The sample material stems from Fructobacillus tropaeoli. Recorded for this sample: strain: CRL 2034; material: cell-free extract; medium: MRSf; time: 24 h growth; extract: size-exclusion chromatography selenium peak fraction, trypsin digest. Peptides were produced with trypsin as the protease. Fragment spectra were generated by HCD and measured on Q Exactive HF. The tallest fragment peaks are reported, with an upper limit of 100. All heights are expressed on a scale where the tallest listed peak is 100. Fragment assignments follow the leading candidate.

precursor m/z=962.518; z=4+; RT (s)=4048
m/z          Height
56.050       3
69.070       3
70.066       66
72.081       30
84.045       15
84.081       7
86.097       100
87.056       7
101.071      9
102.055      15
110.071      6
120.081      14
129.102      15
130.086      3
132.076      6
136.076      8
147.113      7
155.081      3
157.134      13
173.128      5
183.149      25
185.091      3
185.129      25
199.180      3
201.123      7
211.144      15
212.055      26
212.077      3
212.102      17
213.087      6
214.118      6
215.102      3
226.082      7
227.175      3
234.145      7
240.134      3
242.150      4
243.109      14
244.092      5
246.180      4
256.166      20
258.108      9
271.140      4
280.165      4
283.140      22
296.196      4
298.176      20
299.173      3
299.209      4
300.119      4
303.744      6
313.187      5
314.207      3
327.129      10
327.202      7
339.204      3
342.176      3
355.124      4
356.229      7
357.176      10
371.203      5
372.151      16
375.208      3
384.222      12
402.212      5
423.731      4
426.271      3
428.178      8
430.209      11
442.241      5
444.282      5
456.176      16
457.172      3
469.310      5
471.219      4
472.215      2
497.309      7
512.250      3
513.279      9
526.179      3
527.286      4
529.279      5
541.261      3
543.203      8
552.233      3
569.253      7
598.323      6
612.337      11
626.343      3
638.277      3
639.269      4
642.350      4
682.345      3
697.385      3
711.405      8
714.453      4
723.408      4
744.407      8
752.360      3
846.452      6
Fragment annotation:
  147.113 y1 +K
  234.145 y2 +S
  371.203 y3 +H
  442.241 y4 +A
  513.279 y5 +A
  375.208 y7++ +HV
  846.452 y8 +P
  423.731 y8++
  744.407 y14++
  185.129 b2 +IA
  256.166 b3 +A
  327.202 b4 +A
  384.222 b5 +G
  497.309 b6 +L
  612.337 b7 +D
  711.405 b8 +V
  129.102 y1-H2O
  130.086 y1-NH3
  157.134 a2
  299.209 a4
  356.229 a5
  469.310 a6
  173.128 internal IS-CO
  183.149 internal PI-CO
  185.091 internal SP
  199.180 internal LL-CO
  201.123 internal IS
  211.144 internal PI
  212.102 internal PN
  213.087 internal PD
  214.118 internal VN
  215.102 internal DV
  226.082 internal NE-H2O
  227.175 internal LL
  242.150 internal AGL
  243.109 internal NQ
  244.092 internal NE
  258.108 internal QE
  271.140 internal AAAG
  280.165 internal PIS-H2O
  283.140 internal PNA
  296.196 internal LLS-H2O
  298.176 internal PIS
  300.119 internal SPD
  313.187 internal VVN
  314.207 internal LLS
  327.129 internal PDN
  342.176 internal VNQ
  357.176 internal NEL
  372.151 internal NQE
  430.209 internal PNAF
  456.176 internal PDNE
  471.219 internal VNQE
  529.279 internal PNAFV
  569.253 internal PDNEL
  682.345 internal PDNELL
  70.066 P immonium
  72.081 V immonium
  84.045 E-H2O immonium
  84.081 K-NH3 immonium
  86.097 L/I immonium
  87.056 N immonium
  101.071 Q immonium
  102.055 E immonium
  110.071 H immonium
  120.081 F immonium
Matches:
1. IAAAGLDVVNQEPISPDNELLSLPNAFVLPHVAAHSK (highly likely)
Molecular formula: C173H276N46O53
Calculated mass: 3846.0316 Da
Matched intensity: 82%
Bond coverage: 15 of 36
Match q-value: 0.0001
Neutral mass: 3846.043 Da